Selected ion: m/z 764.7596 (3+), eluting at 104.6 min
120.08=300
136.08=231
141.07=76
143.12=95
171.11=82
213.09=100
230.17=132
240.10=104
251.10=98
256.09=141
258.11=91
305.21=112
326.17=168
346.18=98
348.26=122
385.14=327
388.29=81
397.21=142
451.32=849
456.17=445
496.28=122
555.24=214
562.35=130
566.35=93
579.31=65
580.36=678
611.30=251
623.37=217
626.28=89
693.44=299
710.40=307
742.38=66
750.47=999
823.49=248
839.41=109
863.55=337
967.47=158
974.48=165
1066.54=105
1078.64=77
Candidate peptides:
  YSIPDLAVDVEQVIGLEK[+304.2071], fairly high
Mods: a TMTpro tag on K18; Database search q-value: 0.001; Measured neutral mass: 2291.257 Da
Marked peaks:
ion	m/z
Y immonium	136.08
AV-CO internal	143.12
AV internal	171.11
PD internal	213.09
EQ-H2O internal	240.10
b2	251.10
EQ internal	258.11
whole tag	305.21
IPD internal	326.17
b3-H2O	346.18
PDLA internal	397.21
y1	451.32
PDLAV internal	496.28
y2-H2O	562.35
y2	580.36
PDLAVD internal	611.30
y3	693.44
y17+++	710.40
b7-H2O	742.38
y4	750.47
y5	863.55
b9	974.48

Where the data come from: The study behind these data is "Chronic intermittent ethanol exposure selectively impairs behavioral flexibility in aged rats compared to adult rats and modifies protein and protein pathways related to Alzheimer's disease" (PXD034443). The origin of the sample is Rattus norvegicus. Recorded for this sample: material: hippocampus; time: young adult (8 weeks old at start); tmt mix: ethanol gavage and water gavage rats; fraction: 21. Cleaved with trypsin. These spectra were measured on Q Exactive HF.